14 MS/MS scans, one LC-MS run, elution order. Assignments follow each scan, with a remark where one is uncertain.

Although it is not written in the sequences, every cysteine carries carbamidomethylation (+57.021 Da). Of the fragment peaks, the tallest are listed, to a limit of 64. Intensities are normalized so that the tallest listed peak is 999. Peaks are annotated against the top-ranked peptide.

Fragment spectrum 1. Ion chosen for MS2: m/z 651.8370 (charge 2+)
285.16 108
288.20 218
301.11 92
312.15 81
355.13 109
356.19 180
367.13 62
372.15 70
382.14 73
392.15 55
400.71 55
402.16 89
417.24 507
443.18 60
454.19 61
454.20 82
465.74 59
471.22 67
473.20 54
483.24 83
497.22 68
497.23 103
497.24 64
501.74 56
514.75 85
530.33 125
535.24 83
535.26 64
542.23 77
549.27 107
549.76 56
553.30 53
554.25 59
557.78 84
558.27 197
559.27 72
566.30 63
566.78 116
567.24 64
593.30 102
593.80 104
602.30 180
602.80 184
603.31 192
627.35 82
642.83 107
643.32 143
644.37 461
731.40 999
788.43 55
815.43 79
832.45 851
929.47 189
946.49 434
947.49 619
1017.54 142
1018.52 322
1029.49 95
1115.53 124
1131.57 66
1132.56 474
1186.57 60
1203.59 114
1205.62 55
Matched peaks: 288.20 (y2), 417.24 (y3), 530.33 (y4), 644.37 (y5), 731.40 (y6), 832.45 (y7), 947.49 (y8), 1018.52 (y9), 1132.56 (y10), 566.78 (y10++), 1203.59 (y11), 602.30 (y11++), 285.16 (b3), 356.19 (b4), 471.22 (b5), 627.35 (y5-NH3), 815.43 (y7-NH3), 929.47 (y8-H2O), 465.74 (y8-NH3++), 1115.53 (y10-NH3), 557.78 (y10-H2O++), 558.27 (y10-NH3++), 1186.57 (y11-NH3), 593.30 (y11-H2O++), 593.80 (y11-NH3++), 454.19 (b5-NH3), 554.25 (b6-H2O), 642.83 (precursor-H2O++), 643.32 (precursor-NH3++), 372.15 (int(ANAN[Deamidated])), 402.16 (int(NAN[Deamidated]T)), 602.80 (y11++ isotope), 603.31 (y11++ 2nd isotope)
First choice: VANAN[Deamidated]TSNIELR
P(correct): 0.90
Competing matches: VAN[Deamidated]ANTSNIELR - 0.05
The peaks do not settle the modification site.
Modifications: deamidation on N5; Observed mass: 1301.659 Da

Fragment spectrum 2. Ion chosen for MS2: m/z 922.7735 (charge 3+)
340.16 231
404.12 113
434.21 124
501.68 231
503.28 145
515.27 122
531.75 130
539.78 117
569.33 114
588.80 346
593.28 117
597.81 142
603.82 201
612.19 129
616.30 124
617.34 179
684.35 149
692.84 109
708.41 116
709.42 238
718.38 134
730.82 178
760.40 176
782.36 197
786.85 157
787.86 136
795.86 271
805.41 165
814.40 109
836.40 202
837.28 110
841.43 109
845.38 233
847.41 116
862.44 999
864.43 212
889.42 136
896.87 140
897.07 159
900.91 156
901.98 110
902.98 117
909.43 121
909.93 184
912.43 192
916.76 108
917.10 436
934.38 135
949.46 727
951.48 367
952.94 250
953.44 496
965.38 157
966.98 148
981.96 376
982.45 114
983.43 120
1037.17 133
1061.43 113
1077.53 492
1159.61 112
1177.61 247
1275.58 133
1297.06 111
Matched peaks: 617.34 (y5), 718.38 (y6), 805.41 (y7), 862.44 (y8), 949.46 (y9), 1077.53 (y10), 588.80 (y11++), 966.98 (y18++), 965.38 (b8), 795.86 (b14++), 845.38 (b15++), 909.43 (b16++), 952.94 (b17++), 730.82 (b13-NH3++), 786.85 (b14-H2O++), 836.40 (b15-H2O++), 900.91 (b16-NH3++), 916.76 (precursor-H2O+++), 917.10 (precursor-NH3+++), 404.12 (int(CEN)), 909.93 (b16++ isotope), 953.44 (b17++ isotope)
First choice: SITCENEMKPDATLVQSGSTNTNIR
P(correct): 0.90
Modifications: only the fixed ones; Observed mass: 2765.299 Da

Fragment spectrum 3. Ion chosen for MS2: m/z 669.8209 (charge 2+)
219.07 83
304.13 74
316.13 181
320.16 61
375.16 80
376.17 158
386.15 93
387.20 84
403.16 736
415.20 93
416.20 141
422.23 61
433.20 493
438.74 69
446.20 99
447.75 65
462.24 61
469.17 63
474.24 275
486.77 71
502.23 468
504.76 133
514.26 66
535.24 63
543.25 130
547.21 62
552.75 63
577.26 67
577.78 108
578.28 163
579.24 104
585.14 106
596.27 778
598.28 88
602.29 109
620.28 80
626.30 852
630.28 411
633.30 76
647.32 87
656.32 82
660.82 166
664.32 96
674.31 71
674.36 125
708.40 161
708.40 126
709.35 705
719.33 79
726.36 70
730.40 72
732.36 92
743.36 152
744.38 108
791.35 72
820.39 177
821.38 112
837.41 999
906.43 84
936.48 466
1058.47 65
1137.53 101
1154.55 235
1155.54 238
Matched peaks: 433.20 (y4), 596.27 (y5), 709.35 (y6), 837.41 (y7), 936.48 (y8), 1154.55 (y9), 577.78 (y9++), 626.30 (y10++), 403.16 (b3), 502.23 (b4), 630.28 (b5), 743.36 (b6), 906.43 (b7), 579.24 (y5-NH3), 820.39 (y7-NH3), 1137.53 (y9-NH3), 375.16 (a3), 602.29 (a5), 660.82 (precursor-H2O++), 446.20 (int(W[Dioxidation]VQ)), 462.24 (int(QIYG)), 543.25 (int(PW[Dioxidation]VQ)), 1155.54 (y9 isotope)
First choice: SPW[Dioxidation]VQIYGDNK
P(correct): 0.90
Modifications: dioxidation on W3; Observed mass: 1337.627 Da

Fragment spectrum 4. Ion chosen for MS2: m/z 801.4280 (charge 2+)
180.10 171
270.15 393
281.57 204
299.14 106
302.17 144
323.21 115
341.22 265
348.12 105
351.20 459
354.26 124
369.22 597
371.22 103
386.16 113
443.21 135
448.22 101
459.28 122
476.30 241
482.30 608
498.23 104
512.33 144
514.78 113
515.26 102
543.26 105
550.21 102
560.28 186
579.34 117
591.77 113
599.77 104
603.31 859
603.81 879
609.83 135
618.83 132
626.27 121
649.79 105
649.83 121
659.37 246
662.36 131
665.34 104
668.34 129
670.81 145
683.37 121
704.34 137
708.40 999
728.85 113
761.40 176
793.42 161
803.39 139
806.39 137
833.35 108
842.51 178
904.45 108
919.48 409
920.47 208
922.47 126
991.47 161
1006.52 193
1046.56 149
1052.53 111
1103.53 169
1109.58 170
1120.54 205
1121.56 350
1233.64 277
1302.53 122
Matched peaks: 919.48 (y9), 1006.52 (y10), 1120.54 (y11), 1233.64 (y12), 270.15 (b3), 369.22 (b4), 482.30 (b5), 683.37 (b7), 1103.53 (y11-NH3), 351.20 (b4-H2O), 341.22 (a4)
First choice: [Delta:H(2)C(2)]-VGSVLNSGTVNNSSIK
P(correct): 0.40
Competing matches: something else - 0.60
Observed mass: 1600.841 Da

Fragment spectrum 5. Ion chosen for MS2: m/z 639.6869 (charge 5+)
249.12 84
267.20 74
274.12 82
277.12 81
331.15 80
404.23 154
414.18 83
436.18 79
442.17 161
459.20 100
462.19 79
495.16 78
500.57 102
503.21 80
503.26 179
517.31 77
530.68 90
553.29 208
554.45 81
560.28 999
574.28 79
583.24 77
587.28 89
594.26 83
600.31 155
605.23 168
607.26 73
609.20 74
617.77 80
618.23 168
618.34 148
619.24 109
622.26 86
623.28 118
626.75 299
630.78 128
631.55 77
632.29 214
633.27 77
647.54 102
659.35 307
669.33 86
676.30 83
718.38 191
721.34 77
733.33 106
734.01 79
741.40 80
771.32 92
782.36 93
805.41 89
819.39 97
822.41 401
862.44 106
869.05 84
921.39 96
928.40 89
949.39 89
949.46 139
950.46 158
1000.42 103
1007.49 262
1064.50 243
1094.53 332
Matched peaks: 718.38 (y6), 805.41 (y7), 862.44 (y8), 949.46 (y9), 277.12 (b2), 600.31 (y5-NH3), 249.12 (a2), 950.46 (y9 isotope)
First choice: EFNSITCENEMKPDATLVQSGSTNTNIR with a calcium ion in place of two protons (+37.947 Da); the site is not settled
P(correct): 0.40
Competing matches: something else - 0.60
Observed mass: 3193.398 Da

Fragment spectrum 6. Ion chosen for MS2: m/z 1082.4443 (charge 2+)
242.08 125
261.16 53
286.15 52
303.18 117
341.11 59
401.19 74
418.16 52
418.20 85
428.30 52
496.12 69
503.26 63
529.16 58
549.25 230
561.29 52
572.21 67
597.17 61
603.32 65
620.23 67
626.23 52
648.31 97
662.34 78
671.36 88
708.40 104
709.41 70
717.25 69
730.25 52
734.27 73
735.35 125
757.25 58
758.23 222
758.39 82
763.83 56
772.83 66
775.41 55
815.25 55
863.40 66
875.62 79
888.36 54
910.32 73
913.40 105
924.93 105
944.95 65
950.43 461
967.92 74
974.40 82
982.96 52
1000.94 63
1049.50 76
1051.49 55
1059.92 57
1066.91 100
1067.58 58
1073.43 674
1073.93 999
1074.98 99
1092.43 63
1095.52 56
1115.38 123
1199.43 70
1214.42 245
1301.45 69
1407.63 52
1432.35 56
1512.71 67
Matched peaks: -
First choice: unassigned
Observed mass: 2162.874 Da

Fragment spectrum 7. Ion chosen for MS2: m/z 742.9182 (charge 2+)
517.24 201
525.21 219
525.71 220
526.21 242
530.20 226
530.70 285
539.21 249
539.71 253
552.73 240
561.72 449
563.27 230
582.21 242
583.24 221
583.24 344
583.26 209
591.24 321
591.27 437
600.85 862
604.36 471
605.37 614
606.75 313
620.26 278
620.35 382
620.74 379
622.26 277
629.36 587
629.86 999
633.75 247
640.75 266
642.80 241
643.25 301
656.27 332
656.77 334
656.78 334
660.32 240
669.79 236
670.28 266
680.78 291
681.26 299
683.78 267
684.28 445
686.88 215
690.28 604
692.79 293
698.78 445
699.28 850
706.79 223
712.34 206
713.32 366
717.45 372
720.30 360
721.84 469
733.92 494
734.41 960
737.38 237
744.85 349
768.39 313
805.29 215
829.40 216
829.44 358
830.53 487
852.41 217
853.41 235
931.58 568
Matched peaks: 604.36 (y6), 717.45 (y7), 830.53 (y8), 931.58 (y9), 600.85 (y12++), 629.36 (y13++), 768.39 (b8), 620.35 (y13-H2O++), 733.92 (precursor-H2O++), 734.41 (precursor-NH3++)
First choice: LNGPN[Deamidated]GTLIGTLSVK
P(correct): 0.75
Competing matches: something else - 0.25
Observed mass: 1483.822 Da

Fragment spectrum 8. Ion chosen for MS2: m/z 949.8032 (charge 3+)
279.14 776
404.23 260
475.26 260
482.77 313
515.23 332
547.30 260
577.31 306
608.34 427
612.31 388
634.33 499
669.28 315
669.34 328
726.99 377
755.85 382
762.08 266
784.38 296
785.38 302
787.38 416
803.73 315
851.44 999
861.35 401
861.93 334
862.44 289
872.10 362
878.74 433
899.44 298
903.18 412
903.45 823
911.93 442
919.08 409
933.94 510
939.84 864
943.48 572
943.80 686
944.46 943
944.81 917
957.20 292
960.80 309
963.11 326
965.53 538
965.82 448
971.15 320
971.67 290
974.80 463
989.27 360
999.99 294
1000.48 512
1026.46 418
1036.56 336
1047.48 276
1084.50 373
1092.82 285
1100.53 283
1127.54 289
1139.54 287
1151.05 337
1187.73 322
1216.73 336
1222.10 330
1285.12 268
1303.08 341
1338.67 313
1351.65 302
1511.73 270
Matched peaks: -
First choice: no peptide assigned
Observed mass: 2846.388 Da

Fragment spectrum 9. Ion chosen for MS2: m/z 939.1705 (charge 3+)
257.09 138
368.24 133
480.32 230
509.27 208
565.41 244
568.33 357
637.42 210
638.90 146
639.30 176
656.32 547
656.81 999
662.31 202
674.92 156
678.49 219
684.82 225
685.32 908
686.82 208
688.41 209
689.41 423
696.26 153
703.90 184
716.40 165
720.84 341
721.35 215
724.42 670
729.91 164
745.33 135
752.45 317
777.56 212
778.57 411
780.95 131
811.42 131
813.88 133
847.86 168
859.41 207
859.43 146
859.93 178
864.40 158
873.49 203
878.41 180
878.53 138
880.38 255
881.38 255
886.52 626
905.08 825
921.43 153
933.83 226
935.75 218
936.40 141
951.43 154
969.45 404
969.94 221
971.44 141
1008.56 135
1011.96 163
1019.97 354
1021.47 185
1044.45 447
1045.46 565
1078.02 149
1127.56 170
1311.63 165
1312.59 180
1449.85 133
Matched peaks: 509.27 (y4), 1044.45 (y9), 1311.63 (y12), 656.32 (y12++), 684.82 (y13++), 969.45 (y19++), 1019.97 (y20++), 565.41 (b5), 678.49 (b6), 777.56 (b7), 724.42 (b14++), 886.52 (b18++), 1045.46 (y9 isotope)
First choice: IKPLIIVTPNTN[Deamidated]AAGPGIADGYENFTK
P(correct): 0.45
Competing matches: IKPLIIVTPN[Deamidated]TNAAGPGIADGYENFTK - 0.25; IKPLIIVTPNTNAAGPGIADGYEN[Deamidated]FTK - 0.05; something else - 0.25
The peaks do not settle the modification site.
Observed mass: 2814.490 Da

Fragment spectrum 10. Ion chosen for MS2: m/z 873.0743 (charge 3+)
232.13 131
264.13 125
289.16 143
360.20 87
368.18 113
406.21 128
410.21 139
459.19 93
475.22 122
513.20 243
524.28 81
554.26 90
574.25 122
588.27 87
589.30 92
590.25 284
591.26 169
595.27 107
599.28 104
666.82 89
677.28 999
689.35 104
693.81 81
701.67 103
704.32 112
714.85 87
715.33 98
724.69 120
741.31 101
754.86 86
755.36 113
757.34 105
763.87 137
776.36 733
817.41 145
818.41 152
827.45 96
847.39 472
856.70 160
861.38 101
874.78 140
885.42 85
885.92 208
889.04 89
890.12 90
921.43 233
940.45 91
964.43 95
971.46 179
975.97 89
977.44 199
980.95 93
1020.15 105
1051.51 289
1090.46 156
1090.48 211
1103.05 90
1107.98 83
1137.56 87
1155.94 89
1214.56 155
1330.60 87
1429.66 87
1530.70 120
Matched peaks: 289.16 (y2), 360.20 (y3), 475.22 (y4), 590.25 (y5), 677.28 (y6), 776.36 (y7), 847.39 (y8), 1090.48 (y10), 595.27 (y11++), 589.30 (b5), 704.32 (b6), 817.41 (b7), 1051.51 (b9), 1214.56 (b10), 693.81 (y13-NH3++), 459.19 (b4-NH3), 264.13 (a2), 513.20 (int(YAYD)), 689.35 (int(PSLN[Deamidated]LY)), 818.41 (b7 isotope)
First choice: QYPSLN[Deamidated]LYAYDVVNEAVSDDANR
P(correct): 0.75
Competing matches: Q[Deamidated]YPSLNLYAYDVVNEAVSDDANR - 0.20
The peaks do not settle the modification site.
Observed mass: 2616.201 Da

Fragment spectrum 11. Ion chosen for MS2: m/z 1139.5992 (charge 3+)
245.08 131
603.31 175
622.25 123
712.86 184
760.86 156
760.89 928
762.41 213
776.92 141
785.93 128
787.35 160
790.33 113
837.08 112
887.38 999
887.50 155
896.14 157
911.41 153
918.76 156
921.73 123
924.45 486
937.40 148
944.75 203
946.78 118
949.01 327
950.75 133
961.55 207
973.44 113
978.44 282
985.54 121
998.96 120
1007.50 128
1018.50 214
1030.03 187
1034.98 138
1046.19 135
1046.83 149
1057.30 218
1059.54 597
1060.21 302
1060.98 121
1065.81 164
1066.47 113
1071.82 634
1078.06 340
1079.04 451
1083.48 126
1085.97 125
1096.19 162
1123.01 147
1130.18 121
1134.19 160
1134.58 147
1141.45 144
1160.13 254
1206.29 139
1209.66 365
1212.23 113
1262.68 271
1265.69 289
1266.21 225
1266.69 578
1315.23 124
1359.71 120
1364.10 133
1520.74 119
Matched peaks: 790.33 (y8), 887.38 (y9), 1520.74 (y15), 760.89 (y15++), 924.45 (y18++), 1078.06 (y21++), 961.55 (b9), 1262.68 (b12), 1359.71 (b13), 949.01 (b18++), 1265.69 (b24++), 1059.54 (b10-NH3), 776.92 (b15-NH3++)
First choice: AKPAFYAIVN[Deamidated]SVPPLPTEPPVQVIPGDVN[Deamidated]GDGR
P(correct): 0.55
Competing matches: something else - 0.45
Observed mass: 3415.776 Da

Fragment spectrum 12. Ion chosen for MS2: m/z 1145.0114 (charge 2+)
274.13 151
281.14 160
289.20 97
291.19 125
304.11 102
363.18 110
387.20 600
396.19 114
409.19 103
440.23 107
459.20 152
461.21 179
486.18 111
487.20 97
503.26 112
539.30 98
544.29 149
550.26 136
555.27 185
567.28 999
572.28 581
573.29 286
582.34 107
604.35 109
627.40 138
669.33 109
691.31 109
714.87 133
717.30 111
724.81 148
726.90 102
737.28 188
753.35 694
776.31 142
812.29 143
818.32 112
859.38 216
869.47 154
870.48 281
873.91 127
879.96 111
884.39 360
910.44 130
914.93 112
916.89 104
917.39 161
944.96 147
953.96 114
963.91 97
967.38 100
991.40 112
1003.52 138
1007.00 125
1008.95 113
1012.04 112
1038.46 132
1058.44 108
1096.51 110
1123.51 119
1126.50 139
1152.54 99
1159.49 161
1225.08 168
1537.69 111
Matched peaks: 363.18 (y3), 567.28 (y5), 753.35 (y6), 884.39 (y7), 859.38 (y14++), 274.13 (b2), 387.20 (b3), 572.28 (b5), 1058.44 (b9), 1159.49 (b10), 550.26 (y5-NH3), 440.23 (b4-H2O), 555.27 (b5-NH3), 544.29 (a5), 459.20 (int(CLAN)), 486.18 (int(NPNC))
First choice: ICLANPNCN[Deamidated]TFVMWGFTDK
P(correct): 0.60
Competing matches: ICLANPN[Deamidated]CNTFVMWGFTDK - 0.40
The peaks do not settle the modification site.
Observed mass: 2288.008 Da

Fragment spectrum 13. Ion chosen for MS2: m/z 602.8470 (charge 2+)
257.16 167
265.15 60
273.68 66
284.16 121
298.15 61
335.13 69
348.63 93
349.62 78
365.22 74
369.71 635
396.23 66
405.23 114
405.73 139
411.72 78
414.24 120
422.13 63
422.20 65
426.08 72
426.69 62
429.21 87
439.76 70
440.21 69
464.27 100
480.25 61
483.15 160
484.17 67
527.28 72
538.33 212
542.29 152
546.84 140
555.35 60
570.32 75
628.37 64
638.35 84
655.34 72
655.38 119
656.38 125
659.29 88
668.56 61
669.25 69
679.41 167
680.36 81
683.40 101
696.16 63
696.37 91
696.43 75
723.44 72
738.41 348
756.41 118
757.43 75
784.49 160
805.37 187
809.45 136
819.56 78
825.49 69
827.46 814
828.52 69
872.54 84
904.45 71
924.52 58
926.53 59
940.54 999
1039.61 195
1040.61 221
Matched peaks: 265.15 (y2), 542.29 (b5), 655.38 (b6), 756.41 (b7), 827.46 (b8), 414.24 (b8++), 940.54 (b9), 1039.61 (b10), 638.35 (b6-NH3), 738.41 (b7-H2O), 369.71 (b7-H2O++), 809.45 (b8-H2O), 405.23 (b8-H2O++), 1040.61 (b10 isotope)
First choice: KEGINITALVF
P(correct): 0.98
Modifications: none; Observed mass: 1203.679 Da

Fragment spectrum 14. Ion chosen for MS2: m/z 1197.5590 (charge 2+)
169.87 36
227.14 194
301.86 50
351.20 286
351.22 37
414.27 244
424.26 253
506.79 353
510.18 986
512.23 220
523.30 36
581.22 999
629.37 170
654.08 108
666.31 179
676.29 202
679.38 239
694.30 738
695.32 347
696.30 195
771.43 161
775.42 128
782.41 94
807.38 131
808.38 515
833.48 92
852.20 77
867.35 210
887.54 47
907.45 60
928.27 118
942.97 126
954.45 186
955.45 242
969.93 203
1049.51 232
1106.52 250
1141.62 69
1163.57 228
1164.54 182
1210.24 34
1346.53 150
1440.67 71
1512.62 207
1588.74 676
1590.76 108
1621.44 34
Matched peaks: 414.27 (y4), 771.43 (y7), 1163.57 (y10), 1440.67 (y12), 907.45 (y15++), 942.97 (y16++), 1106.52 (y19++), 510.18 (b5), 581.22 (b6), 694.30 (b7), 807.38 (b8), 954.45 (b9), 227.14 (y2-NH3), 676.29 (b7-H2O), 666.31 (a7)
First choice: [Glu->pyro-Glu]-EADPDALLFYNDYNIEDLGPK
P(correct): 0.40
Competing matches: something else - 0.60
Observed mass: 2393.103 Da

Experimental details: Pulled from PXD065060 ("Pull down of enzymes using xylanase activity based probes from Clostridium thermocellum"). Biological source: Acetivibrio thermocellus DSM 2360. The sample: strain: DSM 2360; material: secretome; medium: MTC medium with cellobiose. For digestion, trypsin was used. Data were collected on timsTOF HT.